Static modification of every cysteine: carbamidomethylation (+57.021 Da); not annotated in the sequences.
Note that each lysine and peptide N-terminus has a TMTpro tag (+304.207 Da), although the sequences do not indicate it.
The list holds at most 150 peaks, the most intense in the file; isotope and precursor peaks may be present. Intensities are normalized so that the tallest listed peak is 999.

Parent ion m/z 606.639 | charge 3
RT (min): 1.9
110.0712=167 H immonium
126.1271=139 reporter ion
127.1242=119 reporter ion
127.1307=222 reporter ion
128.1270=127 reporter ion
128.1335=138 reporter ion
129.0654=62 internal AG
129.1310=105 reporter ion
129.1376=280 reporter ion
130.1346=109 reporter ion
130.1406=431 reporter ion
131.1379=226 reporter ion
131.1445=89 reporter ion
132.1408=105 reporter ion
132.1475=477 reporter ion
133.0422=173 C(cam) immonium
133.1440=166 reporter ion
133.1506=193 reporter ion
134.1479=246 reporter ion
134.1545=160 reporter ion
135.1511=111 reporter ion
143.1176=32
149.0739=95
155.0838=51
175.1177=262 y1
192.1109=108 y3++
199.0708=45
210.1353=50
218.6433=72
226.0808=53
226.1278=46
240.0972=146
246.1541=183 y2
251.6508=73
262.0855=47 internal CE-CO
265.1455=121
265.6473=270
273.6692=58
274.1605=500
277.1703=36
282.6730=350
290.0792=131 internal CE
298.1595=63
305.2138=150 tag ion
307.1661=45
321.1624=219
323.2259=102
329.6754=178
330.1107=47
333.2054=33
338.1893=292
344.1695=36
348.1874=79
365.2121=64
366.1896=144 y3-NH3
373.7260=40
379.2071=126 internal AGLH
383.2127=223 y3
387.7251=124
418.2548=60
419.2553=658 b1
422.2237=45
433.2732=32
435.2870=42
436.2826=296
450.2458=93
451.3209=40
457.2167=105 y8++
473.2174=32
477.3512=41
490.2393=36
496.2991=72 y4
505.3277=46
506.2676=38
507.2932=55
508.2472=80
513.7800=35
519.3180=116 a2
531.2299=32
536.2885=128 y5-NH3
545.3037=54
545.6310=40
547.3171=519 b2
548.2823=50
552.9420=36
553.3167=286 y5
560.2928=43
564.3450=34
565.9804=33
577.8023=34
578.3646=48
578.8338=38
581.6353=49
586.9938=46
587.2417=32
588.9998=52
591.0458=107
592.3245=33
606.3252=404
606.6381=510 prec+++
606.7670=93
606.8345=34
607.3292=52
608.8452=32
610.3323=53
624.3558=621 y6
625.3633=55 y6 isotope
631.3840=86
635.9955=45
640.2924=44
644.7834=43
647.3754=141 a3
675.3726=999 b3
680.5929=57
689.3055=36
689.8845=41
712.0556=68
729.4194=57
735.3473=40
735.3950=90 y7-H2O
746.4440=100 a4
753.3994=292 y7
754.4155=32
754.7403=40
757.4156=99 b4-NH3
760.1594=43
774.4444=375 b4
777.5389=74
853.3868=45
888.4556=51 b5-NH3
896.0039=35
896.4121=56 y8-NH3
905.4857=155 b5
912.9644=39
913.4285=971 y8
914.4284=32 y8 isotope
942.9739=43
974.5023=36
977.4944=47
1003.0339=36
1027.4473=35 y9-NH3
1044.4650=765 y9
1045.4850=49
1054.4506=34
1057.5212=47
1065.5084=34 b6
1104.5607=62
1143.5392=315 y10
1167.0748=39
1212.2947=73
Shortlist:
  NQQVMCEAGLHAR	99%
Mods: only the fixed ones | Matched intensity: 65% | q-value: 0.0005 | Organism: Homo sapiens | Neutral mass: 1816.895 Da

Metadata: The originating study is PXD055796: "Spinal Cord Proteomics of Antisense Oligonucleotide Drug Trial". Taxon: Homo sapiens. The sample: run type: fraction series; material: spinal cord tissue; extract: high-pH reversed-phase peptide fraction; fraction: 60. Protease used: trypsin. Note that the data were acquired on Orbitrap Astral with HCD fragmentation.